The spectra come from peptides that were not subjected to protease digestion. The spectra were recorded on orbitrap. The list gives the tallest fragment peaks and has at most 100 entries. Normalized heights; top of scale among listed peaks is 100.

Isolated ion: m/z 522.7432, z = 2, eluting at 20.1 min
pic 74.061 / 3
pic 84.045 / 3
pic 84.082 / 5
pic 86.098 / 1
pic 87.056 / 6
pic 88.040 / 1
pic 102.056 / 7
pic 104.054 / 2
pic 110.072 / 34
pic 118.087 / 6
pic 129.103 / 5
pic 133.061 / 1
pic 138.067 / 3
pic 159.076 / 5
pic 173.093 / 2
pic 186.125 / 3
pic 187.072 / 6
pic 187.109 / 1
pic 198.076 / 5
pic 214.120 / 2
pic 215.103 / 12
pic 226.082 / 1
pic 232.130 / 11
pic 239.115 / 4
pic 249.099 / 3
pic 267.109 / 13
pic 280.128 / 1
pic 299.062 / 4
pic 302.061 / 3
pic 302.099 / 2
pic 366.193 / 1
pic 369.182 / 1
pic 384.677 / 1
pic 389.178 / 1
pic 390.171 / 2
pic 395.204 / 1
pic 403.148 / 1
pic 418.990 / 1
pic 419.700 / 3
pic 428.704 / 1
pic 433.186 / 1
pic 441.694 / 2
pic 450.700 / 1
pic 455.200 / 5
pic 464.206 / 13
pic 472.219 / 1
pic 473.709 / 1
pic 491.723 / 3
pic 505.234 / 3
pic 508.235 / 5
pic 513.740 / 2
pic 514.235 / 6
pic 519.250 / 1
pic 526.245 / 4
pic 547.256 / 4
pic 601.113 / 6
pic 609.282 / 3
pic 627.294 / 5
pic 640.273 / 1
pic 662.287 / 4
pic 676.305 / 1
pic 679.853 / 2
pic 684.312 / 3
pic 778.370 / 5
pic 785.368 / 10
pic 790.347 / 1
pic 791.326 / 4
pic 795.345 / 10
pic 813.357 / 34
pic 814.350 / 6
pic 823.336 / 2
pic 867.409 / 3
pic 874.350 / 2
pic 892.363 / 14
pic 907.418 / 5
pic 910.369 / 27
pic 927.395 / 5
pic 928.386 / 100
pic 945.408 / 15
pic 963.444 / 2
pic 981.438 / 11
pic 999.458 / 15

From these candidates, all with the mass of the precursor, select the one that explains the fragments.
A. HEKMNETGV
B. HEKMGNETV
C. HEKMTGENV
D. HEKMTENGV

Choose C, HEKMTGENV.

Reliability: very strong, 99%
Peak annotations: T immonium 74.06; E-H2O immonium 84.05; K-NH3 immonium 84.08; N immonium 87.06; E immonium 102.06; M immonium 104.05; H immonium 110.07; y1 118.09; internal TG 159.08; internal GE 187.07; y2-H2O 214.12; y2-NH3 215.10; y2 232.13; a2 239.12; b2-H2O 249.10; b2 267.11; b3 395.20; b8-H2O 2+ 455.20; b8 2+ 464.21; b4-H2O 508.24; p-H2O 2+ 513.74; p-NH3 2+ 514.24; y5 519.25; b4 526.25; b5-H2O 609.28; b5 627.29; b6 684.31; y7 778.37; b7-H2O 795.35; b7 813.36; y8 907.42; b8-NH3 910.37; b8 927.40